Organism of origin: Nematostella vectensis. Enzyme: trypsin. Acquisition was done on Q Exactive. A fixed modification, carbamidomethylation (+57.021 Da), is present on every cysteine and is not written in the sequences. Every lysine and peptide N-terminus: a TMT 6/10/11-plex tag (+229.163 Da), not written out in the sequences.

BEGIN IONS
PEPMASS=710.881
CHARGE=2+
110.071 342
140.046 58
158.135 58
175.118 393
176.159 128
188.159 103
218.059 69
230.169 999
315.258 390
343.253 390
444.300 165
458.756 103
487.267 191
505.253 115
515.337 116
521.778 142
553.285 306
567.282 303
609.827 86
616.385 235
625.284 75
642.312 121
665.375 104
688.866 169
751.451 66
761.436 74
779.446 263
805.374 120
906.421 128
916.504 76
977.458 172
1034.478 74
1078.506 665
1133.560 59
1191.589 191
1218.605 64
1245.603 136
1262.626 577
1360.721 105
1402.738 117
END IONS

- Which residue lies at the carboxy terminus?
  It is arginine (R).

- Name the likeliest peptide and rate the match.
  ITATYHGCIR
Match probability: 99%

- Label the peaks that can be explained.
  110.071 = immonium H, 175.118 = y1, 218.059 = int. GC, 230.169 = intact tag, 315.258 = a1, 343.253 = b1, 444.300 = b2, 458.756 = b6++, 487.267 = b7++, 505.253 = y4, 515.337 = b3, 567.282 = b8++, 616.385 = b4, 625.284 = y5-NH3, 642.312 = y5, 751.451 = a5, 761.436 = b5-H2O, 779.446 = b5, 805.374 = y6, 906.421 = y7, 916.504 = b6, 977.458 = y8, 1078.506 = y9, 1133.560 = b8

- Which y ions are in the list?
  y1, y4, y5, y6, y7, y8 and y9.

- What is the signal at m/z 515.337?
  For m/z 515.337, the assignment is b3: the first 3 residues (ITA), charge 1+.

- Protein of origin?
  Laminin G domain-containing protein (NEMVEDRAFT_v1g110991, A7SAH0), residues 87 to 96.